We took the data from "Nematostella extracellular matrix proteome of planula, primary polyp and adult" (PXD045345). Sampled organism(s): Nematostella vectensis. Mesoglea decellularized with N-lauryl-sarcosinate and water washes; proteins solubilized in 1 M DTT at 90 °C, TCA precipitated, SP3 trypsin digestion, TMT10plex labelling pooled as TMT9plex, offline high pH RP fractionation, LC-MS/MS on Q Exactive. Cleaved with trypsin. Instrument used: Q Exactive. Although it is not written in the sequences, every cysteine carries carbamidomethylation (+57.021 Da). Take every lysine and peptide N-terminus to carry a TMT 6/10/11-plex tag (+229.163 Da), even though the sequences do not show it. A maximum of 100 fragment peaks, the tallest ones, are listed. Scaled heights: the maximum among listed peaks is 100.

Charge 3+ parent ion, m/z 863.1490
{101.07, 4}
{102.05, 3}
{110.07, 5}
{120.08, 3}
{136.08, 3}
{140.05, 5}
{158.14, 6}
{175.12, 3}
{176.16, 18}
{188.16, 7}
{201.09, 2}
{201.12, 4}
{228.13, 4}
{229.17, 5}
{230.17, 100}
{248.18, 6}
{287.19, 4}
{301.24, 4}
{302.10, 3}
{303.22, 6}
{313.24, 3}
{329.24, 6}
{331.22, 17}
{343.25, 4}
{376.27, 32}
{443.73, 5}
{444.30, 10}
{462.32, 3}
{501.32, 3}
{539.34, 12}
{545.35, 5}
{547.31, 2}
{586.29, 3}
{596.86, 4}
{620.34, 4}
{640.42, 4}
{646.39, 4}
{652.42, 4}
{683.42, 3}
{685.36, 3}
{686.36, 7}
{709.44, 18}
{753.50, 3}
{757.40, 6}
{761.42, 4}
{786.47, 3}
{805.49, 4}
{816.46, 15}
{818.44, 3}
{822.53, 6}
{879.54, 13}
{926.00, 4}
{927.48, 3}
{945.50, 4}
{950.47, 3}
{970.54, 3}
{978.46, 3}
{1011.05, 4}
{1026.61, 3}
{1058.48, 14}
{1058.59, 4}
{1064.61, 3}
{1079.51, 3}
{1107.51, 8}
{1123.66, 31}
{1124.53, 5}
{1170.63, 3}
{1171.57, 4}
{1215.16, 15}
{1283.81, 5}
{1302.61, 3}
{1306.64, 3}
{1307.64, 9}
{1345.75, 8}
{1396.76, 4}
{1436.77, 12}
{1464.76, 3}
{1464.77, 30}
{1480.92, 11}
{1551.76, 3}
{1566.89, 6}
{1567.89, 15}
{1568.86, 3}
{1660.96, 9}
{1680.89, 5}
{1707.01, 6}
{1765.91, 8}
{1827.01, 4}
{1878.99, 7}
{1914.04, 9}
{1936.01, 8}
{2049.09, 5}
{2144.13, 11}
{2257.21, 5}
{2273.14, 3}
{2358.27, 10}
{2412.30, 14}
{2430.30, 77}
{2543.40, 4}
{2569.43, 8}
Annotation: 376.27 y1 +K; 539.34 y2 +Y; 652.42 y3 +L; 709.44 y4 +G; 822.53 y5 +L; 879.54 y6 +G; 1026.61 y7 +F; 1123.66 y8 +P; 1480.92 y9 +K; 805.49 y10^2 +E; 1827.01 y12 +GC; 1914.04 y13 +S; 2144.13 y15 +TE; 2257.21 y16 +I; 331.22 b1 +T; 444.30 b2 +I; 545.35 b3 +T; 761.42 b5 +ES; 818.44 b6 +G; 978.46 b7 +C; 1107.51 b8 +E; 1464.77 b9 +K; 1765.91 b12 +PFG; 1878.99 b13 +L; 1936.01 b14 +G; 2049.09 b15 +L; 303.22 a1; 950.47 a7; 1079.51 a8; 1436.77 a9; 228.13 internal-GLG; 102.05 E immonium; 120.08 F immonium; 136.08 Y immonium; 230.17 cleaved tag
Suggested sequence: TITESGCEKPFGLGLYK, near certain
PTMs: only the fixed ones | Formula: C109[13C]12H194N23[15N]3O33S | Calculated mass: 2586.4336 Da | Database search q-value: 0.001 | From protein: Uncharacterized protein (NEMVEDRAFT_v1g224395, A7TA59) | Taxon: Nematostella vectensis | Observed mass: 2586.425 Da | Peptide ends: one end was not made by the enzyme